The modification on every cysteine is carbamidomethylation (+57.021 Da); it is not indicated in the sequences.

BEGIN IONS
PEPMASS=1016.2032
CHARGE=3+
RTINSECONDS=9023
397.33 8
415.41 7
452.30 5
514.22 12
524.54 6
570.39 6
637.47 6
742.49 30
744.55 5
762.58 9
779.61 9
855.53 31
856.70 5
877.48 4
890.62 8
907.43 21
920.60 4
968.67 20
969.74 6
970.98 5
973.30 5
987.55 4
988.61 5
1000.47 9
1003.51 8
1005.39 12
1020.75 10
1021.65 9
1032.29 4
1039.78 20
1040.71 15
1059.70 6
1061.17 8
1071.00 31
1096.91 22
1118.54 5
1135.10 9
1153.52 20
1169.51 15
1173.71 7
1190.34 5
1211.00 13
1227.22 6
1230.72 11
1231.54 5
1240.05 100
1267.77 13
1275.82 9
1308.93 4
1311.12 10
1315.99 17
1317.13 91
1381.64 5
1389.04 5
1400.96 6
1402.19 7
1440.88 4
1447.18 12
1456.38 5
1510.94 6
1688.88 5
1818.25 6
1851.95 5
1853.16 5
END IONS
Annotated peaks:
| m/z | ion |
|---|---|
| 1240.05 | y22^2 |
| 1317.13 | b25^2 |
| 1071.00 | y19^2 |
| 855.53 | y7 |
| 742.49 | y6 |
| 1096.91 | b21^2 |
| 907.43 | b9 |
| 1039.78 | y9 |
| 968.67 | y8 |
| 1153.52 | b22^2 |
| 1315.99 | y11 |
| 1040.71 | y9 isotope |
| 1211.00 | b23^2 |
| 514.22 | y4 |
| 1447.18 | b27^2 |
| 1230.72 | b12 |
| 1020.75 | b10 |
| 1311.12 | y24^2 |
| 762.58 | b8-NH3 |
| 779.61 | b8 |
| 890.62 | b9-NH3 |
| 397.33 | y3-H2O |
| 415.41 | y3 |
| 969.74 | y8 isotope |
| 1231.54 | b12 isotope |
| 744.55 | b15^2 |
| 1688.88 | y14 |
| 1381.64 | b26^2 |
| 856.70 | y7 isotope |
Best match: LQANAAPIQLPIGAEDEFEAIIDLVEMK[+8.0142], very high
PTMs: a heavy SILAC label on K28
Precursor error: +1.8 ppm
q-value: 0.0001
Residues the ladder does not order: L1-N4, P7-I8, P11-I12, G13-A14, D16-E17, F18-E19

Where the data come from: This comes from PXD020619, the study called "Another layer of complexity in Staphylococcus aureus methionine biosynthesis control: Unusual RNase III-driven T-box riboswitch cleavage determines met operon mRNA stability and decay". The sample was prepared from Staphylococcus aureus subsp. aureus str. Newman. Protease used: trypsin. Peptide fragmentation: CID. The fragment scans are low resolution (about ±0.5 m/z).